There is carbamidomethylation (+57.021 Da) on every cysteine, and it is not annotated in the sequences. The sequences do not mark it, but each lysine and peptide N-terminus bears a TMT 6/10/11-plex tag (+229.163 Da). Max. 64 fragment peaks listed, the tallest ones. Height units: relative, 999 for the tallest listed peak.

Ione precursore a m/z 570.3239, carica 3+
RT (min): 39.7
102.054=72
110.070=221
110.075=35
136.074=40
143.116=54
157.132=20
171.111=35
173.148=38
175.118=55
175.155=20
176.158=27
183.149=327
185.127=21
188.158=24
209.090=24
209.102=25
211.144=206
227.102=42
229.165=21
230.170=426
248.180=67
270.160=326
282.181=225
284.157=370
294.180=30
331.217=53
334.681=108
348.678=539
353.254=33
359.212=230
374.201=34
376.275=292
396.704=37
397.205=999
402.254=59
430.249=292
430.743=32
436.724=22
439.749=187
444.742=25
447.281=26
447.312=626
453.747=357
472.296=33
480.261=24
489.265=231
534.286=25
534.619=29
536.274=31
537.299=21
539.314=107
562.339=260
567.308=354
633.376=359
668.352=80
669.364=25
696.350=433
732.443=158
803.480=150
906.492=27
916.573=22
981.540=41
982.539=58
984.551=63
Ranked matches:
1. EAHEPLAVADAK | 99%
Modified residues: only the fixed ones | Calculated mass: 1707.9561 Da | Error: -3.7 ppm | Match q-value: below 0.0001 | Residues the ladder does not order: none
Peak annotations:
102.054=72 (immonium E)
110.070=221 (immonium H)
110.075=35 (unknown)
136.074=40 (unknown)
143.116=54 (int(AV-CO))
157.132=20 (int(LA-CO))
171.111=35 (int(AV))
173.148=38 (unknown)
175.118=55 (unknown)
175.155=20 (unknown)
176.158=27 (unknown)
183.149=327 (int(PL-CO))
185.127=21 (int(LA))
188.158=24 (unknown)
209.090=24 (int(EP-H2O))
209.102=25 (int(AH))
211.144=206 (int(PL))
227.102=42 (int(EP))
229.165=21 (unknown)
230.170=426 (intact tag)
248.180=67 (unknown)
270.160=326 (unknown)
282.181=225 (int(PLA))
284.157=370 (b3^2)
294.180=30 (unknown)
331.217=53 (a1)
334.681=108 (unknown)
348.678=539 (b4^2)
353.254=33 (unknown)
359.212=230 (b1)
374.201=34 (unknown)
376.275=292 (y1)
396.704=37 (unknown)
397.205=999 (b5^2)
402.254=59 (a2)
430.249=292 (b2)
430.743=32 (unknown)
436.724=22 (unknown)
439.749=187 (unknown)
444.742=25 (b6-H2O^2)
447.281=26 (unknown)
447.312=626 (y2)
453.747=357 (b6^2)
472.296=33 (unknown)
480.261=24 (b7-H2O^2)
489.265=231 (b7^2)
534.286=25 (unknown)
534.619=29 (unknown)
536.274=31 (unknown)
537.299=21 (unknown)
539.314=107 (a3)
562.339=260 (y3)
567.308=354 (b3)
633.376=359 (y4)
668.352=80 (a4)
669.364=25 (unknown)
696.350=433 (b4)
732.443=158 (y5)
803.480=150 (y6)
906.492=27 (b6)
916.573=22 (y7)
981.540=41 (unknown)
982.539=58 (unknown)
984.551=63 (unknown)

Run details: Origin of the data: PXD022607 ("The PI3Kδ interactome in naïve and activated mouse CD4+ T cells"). The sample was taken from Mus musculus. Experimental condition: material: CD4+ T cell blasts; extract: streptavidin affinity purification; mixed: p110δ-AviTag vs control pull-down, unstimulated vs TCR-stimulated. Proteins were digested with trypsin. Instrument: Q Exactive Plus; fragmentation: HCD.